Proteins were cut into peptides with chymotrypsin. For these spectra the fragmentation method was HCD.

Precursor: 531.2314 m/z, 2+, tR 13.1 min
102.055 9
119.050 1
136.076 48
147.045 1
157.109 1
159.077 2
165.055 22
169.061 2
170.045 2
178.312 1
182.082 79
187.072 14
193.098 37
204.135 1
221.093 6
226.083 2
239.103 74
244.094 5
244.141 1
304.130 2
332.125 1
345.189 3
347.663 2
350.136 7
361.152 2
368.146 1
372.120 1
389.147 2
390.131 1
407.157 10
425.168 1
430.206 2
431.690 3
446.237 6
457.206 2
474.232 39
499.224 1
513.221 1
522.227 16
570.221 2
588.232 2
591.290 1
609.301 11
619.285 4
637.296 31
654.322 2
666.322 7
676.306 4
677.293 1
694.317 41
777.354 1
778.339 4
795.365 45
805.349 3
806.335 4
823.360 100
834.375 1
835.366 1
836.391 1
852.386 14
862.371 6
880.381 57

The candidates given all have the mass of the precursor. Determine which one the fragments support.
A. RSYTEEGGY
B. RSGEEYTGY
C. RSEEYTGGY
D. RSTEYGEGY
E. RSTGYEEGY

D.

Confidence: 99%
Peak assignments: imm E at 102.055, imm Y at 136.076, GE-CO internal at 159.077, GE-H2O internal at 169.061, y1 at 182.082, GE internal at 187.072, y2-H2O at 221.093, GEG-H2O internal at 226.083, y2 at 239.103, GEG internal at 244.094, b2 at 244.141, b3 at 345.189, b6 2+ at 347.663, y3-H2O at 350.136, y3 at 368.146, y4-H2O at 407.157, y4 at 425.168, b8-H2O 2+ at 431.690, a4 at 446.237, b4-NH3 at 457.206, b4 at 474.232, parent-H2O 2+ at 522.227, y5-H2O at 570.221, y5 at 588.232, a5 at 609.301, b5-H2O at 619.285, b5 at 637.296, a6 at 666.322, b6-H2O at 676.306, b6-NH3 at 677.293, b6 at 694.317, a7 at 795.365, b7-H2O at 805.349, b7-NH3 at 806.335, b7 at 823.360, a8 at 852.386, b8-H2O at 862.371, b8 at 880.381